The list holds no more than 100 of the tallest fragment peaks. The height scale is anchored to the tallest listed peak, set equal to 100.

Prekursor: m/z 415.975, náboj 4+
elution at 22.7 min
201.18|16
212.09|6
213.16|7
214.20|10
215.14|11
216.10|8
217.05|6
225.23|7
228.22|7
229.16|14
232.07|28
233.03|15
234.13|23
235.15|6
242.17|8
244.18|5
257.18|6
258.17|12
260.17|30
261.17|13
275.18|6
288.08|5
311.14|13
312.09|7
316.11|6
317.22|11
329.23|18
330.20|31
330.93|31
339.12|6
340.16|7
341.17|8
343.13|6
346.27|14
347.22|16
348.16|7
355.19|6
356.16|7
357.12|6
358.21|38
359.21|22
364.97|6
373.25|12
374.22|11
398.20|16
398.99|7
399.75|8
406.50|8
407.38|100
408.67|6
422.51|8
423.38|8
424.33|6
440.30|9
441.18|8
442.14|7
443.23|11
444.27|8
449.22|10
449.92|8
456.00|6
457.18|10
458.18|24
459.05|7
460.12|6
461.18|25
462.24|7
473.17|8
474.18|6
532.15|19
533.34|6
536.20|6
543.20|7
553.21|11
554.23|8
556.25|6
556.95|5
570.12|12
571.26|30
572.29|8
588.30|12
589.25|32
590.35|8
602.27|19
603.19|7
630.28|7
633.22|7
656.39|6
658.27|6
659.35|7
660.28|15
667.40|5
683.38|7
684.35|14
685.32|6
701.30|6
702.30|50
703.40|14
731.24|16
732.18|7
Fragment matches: [(461.18, "y4"), (458.18, "b9++"), (532.15, "y5"), (346.27, "y3"), (214.20, "b2"), (633.22, "y6"), (462.24, "y4 13C"), (275.18, "y2"), (533.34, "y5 13C")]
Candidate peptides: {"VNGIHHVSALTADAQK": "secure, 99%"}
PTMs: none | Chemical formula: C71H117N23O23 | Share of listed intensity explained: 10% | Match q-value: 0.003 | Source protein: Putative ring-cleaving dioxygenase MhqA (mhqA, O34689) | Organism: Bacillus subtilis | Measured neutral mass: 1659.871 Da | Order not shown by the fragments: V1-N2, G3-A9, Q15-K16

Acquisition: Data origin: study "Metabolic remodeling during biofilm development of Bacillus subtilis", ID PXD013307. Species of origin: Bacillus subtilis subsp. subtilis NCIB 3610 = ATCC 6051 = DSM 10. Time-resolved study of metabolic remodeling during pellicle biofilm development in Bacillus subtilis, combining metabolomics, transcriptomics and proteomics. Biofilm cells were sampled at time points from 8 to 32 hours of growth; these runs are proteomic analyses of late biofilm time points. Cell pellets lysed in 6 M guanidine HCl with heating, methanol precipitation, reduction/alkylation (TCEP/CAA) in urea, overnight trypsin digestion, Strata-X desalting; peptides analysed by nanoLC-MS/MS on Orbitrap instruments. Sample conditions: strain: NCIB 3610; material: pellicle biofilm cells; time: 32 h. Proteins were digested with trypsin. The method of fragmentation was HCD. The fragment scans are low resolution (about ±0.5 m/z).